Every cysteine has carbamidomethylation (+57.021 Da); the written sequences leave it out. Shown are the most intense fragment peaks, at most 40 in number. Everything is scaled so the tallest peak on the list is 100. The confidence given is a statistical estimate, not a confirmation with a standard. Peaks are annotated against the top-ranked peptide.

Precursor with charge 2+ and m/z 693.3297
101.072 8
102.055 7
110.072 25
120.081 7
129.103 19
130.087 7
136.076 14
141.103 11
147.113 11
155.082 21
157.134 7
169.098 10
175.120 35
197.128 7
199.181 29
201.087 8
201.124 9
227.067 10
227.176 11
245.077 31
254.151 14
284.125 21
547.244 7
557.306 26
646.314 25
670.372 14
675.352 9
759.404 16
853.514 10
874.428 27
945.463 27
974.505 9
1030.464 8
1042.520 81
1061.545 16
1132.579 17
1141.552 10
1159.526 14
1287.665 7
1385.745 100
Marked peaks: 175.120 is y1, 547.244 is y4, 646.314 is y5, 759.404 is y6, 874.428 is y7, 945.463 is y8, 1042.520 is y9, 245.077 is b2, 227.067 is b2-H2O, 102.055 is a1, 284.125 is int(PAD)
Leading candidate: EDVPADIVENER, probability 0.99
Calculated monoisotopic mass: 1384.6470 Da
Share of listed intensity explained: 39%
Taxon: Streptomyces rimosus

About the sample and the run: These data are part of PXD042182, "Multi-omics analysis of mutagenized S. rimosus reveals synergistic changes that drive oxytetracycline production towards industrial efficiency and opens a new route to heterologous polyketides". Sample source (organism): Streptomyces rimosus subsp. rimosus. The sample: material: cells. Proteolytic enzyme: trypsin. Measurements were performed with Q Exactive HF as the instrument. Fragment peaks have been charge-reduced to 1+ wherever their charge could be determined.